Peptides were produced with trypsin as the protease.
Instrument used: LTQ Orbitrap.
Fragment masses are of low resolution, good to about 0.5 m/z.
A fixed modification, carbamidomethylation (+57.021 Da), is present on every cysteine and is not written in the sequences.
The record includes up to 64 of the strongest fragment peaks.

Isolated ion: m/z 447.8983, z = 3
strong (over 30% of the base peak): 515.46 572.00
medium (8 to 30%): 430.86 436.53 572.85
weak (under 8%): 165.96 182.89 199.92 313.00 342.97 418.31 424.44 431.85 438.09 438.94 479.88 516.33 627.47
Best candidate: AQIACQQPNRR - fairly confident, 90%
Molecular formula: C53H92N22O17S
Bonds covered: 3 of 10
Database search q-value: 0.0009
Marked peaks:
m/z 479.88: y7^2+
m/z 515.46: y8^2+ +A
m/z 572.00: y9^2+ +I
m/z 199.92: b2 +AQ